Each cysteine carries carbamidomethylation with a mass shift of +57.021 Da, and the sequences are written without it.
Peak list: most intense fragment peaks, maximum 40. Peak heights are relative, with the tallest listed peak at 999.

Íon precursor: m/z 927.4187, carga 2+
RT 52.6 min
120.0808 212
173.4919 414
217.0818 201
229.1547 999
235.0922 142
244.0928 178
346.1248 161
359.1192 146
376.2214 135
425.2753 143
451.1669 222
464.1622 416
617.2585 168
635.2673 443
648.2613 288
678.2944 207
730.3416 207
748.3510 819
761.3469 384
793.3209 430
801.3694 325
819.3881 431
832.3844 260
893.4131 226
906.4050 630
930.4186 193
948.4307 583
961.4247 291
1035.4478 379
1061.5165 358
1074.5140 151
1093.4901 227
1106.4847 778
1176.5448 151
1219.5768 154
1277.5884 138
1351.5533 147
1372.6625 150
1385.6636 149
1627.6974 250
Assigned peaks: 464.16 [y4] | 678.29 [y6 +TL] | 793.32 [y7 +D] | 906.41 [y8 +L] | 1035.45 [y9 +E] | 1106.48 [y10 +A] | 1219.58 [y11 +I] | 635.27 [b6] | 748.35 [b7 +I] | 819.39 [b8 +A] | 948.43 [b9 +E] | 1061.52 [b10 +L] | 1176.54 [b11 +D] | 1277.59 [b12 +T] | 617.26 [b6-H2O] | 730.34 [b7-H2O] | 930.42 [b9-H2O] | 1372.66 [b13-H2O] | 217.08 [int. DT] | 244.09 [int. NE] | 359.12 [int. NED] | 120.08 [F immonium]
Proposed peptide: TAFDEAIAELDTLNEDS
ID confidence: 90%
Other possibilities: TAFDEAIAELDTLNDES (confidence 5%)
These differ by one swap of neighbours.
Modifications: none | Matched intensity: 60% | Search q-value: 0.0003 | Taxon: Homo sapiens | Measured neutral mass: 1852.823 Da

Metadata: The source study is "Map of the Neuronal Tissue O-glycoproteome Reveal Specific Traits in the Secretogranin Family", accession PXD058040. The origin of the sample is Homo sapiens. Conditions of this sample: strain: SH-SY5Y; material: conditioned culture medium (secretome); genotype: wild type; medium: serum-free RPMI. Proteins were digested with trypsin. Spectra were recorded on Orbitrap Fusion using HCD fragmentation.